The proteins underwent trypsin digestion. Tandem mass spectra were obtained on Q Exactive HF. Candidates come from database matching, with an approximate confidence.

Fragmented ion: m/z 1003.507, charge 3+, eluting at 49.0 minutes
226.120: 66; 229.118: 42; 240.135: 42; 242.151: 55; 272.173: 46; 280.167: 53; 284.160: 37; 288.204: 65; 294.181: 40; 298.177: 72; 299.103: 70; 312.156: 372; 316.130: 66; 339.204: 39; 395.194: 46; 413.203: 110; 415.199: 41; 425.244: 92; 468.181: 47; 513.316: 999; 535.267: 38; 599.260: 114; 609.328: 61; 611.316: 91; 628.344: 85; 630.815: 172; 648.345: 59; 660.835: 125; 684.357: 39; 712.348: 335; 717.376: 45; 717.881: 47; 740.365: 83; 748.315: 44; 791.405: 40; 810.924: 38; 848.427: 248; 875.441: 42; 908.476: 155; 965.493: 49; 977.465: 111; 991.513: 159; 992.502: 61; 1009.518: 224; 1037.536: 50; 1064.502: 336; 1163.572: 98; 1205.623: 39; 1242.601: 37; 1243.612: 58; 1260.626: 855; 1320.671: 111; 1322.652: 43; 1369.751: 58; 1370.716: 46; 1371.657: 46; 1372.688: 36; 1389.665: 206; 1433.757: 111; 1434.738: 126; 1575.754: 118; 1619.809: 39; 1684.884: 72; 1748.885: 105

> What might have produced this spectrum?
1. LSNHM(+15.99)LPVTPVDLWEPVSEGYDPQLR [99%]

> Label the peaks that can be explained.
* 513.316 = y4
* 1260.626 = y11
* 312.156 = int PVD
* 1064.502 = y9
* 712.348 = b6
* 848.427 = y7
* 1009.518 = b9
* 1389.665 = y12
* 630.815 = y11++
* 991.513 = b9-H2O
* 908.476 = b8
* 660.835 = b12++
* 1575.754 = y13
* 599.260 = b5
* 1320.671 = b12
* 1433.757 = b13
* 977.465 = y8
* 413.203 = int TPVD
* 1748.885 = b15
* 1163.572 = y10
* 425.244 = int PVDL
* 611.316 = y5-NH3
* 628.344 = y5
* 740.365 = int PVDLWE
* 298.177 = int PVT
* 1684.884 = b15-CH4SO
* 316.130 = int WE
* 226.120 = int PQ
* 288.204 = y2
* 992.502 = b9-NH3
* 609.328 = int PVTPVD
* 648.345 = b6-CH4SO
* 1243.612 = y11-NH3
* 1369.751 = b13-CH4SO
* 242.151 = int QL
* 280.167 = int PVT-H2O
* 717.881 = b13++ isotope
* 1371.657 = y12-H2O
* 717.376 = b13++
* 229.118 = int DL
* 415.199 = int DLW
* 791.405 = y6
* 1205.623 = b11
* 339.204 = int PQL
* 1619.809 = b14
* 535.267 = b5-CH4SO
* 1242.601 = y11-H2O
* 284.160 = int PVS

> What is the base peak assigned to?
The identity of the m/z 513.316 peak is y4: the last 4 residues (PQLR), charge 1+.